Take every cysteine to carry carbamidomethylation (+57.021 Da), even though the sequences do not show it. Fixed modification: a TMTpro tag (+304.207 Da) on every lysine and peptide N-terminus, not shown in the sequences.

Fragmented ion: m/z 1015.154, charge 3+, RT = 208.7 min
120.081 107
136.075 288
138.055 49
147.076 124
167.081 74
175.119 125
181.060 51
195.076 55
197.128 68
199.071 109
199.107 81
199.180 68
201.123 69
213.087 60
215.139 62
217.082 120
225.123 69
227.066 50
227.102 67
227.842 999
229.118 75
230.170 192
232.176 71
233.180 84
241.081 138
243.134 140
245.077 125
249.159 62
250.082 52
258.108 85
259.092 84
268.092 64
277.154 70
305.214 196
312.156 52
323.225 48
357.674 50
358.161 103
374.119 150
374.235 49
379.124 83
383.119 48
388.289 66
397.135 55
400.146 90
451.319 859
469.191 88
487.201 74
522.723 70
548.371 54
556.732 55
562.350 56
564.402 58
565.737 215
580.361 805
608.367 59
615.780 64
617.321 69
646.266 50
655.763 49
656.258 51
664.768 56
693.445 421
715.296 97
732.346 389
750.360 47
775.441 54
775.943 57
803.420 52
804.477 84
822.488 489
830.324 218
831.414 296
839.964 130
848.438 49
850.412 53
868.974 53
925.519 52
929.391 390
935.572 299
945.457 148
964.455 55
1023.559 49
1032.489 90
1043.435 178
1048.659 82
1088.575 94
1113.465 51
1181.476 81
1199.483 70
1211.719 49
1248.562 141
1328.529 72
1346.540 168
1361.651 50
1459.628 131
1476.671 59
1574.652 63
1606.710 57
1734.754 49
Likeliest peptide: S[+79.9663]NEDVNSSELDEEYLIELEK (99%)
Molecular formula: C115[13C]14H206N25[15N]4O52P
Theoretical neutral mass: 3042.4455 Da
Bonds covered: 14 of 19
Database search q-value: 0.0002
From protein: Tetratricopeptide repeat protein 1 (TTC1, Q99614)
Location: 83-102
Precursor neutral mass: 3042.440 Da
Fragment matches:
immonium Y 136.08
internal SE-H2O 199.07
internal LD-CO 201.12
internal EL-CO 215.14
internal SE 217.08
internal EL-H2O 225.12
internal ED-H2O 227.07
internal LD 229.12
internal EE-H2O 241.08
internal EL 243.13
internal ED 245.08
internal YL-CO 249.16
internal EE 259.09
internal YL 277.15
whole tag 305.21
internal ELD 358.16
internal DEE 374.12
y1 451.32
internal ELDE 487.20
y2-H2O 562.35
y2 580.36
b3-H3PO4 617.32
y3 693.45
b3 715.30
b4-H3PO4 732.35
y4-H2O 804.48
y4 822.49
b4 830.32
b5-H3PO4 831.41
b5 929.39
y5 935.57
b6-H3PO4 945.46
b7-H3PO4 1032.49
b6 1043.44
y6 1048.66
b8-H2O 1199.48
y7 1211.72
b9-H3PO4 1248.56
b9-H2O 1328.53
b9 1346.54
b10-H3PO4 1361.65
b10 1459.63
b11-H3PO4 1476.67
b11 1574.65
b13-H3PO4 1734.75

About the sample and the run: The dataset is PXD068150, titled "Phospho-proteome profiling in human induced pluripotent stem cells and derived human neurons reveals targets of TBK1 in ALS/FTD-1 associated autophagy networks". The sample comes from Homo sapiens. Protease: trypsin. The data were collected using HCD fragmentation.